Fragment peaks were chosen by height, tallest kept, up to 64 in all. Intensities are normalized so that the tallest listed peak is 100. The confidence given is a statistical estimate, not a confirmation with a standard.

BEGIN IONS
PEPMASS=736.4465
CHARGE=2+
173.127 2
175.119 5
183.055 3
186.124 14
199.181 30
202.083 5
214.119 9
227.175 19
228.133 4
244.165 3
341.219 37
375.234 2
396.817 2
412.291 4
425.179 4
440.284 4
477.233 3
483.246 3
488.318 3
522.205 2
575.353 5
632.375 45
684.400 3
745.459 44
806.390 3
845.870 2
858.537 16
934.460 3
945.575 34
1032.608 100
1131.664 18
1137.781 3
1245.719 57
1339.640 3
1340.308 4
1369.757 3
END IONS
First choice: IINVSSILGSISLR
Assignment confidence: 99%
Theoretical neutral mass: 1470.8770 Da; Explained intensity: 90%; Bond coverage: 11 of 13; Protein: Short chain dehydrogenase (BJF96_g10302, A0AA45AH17); Position in protein: 137-150; Residues the ladder does not order: S12-L13
Fragment matches: 175.12 (y1), 375.23 (y3), 488.32 (y4), 575.35 (y5), 632.38 (y6), 745.46 (y7), 858.54 (y8), 945.58 (y9), 1032.61 (y10), 1131.66 (y11), 1245.72 (y12), 227.18 (b2), 341.22 (b3), 440.28 (b4), 199.18 (a2), 412.29 (a4), 186.12 (int NV-CO), 214.12 (int NV), 228.13 (int IN)

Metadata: Species: Verticillium dahliae JR2. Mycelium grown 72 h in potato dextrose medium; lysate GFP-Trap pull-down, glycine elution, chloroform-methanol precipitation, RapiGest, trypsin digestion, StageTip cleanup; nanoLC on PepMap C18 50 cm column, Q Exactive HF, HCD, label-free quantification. Sample details: strain: JR2; material: mycelium; medium: potato dextrose medium; time: 72 h growth; extract: GFP-Trap affinity pull-down. Proteolytic enzyme: trypsin. Acquired on Q Exactive HF. Charge deconvolution was applied to those fragments whose charge was readable.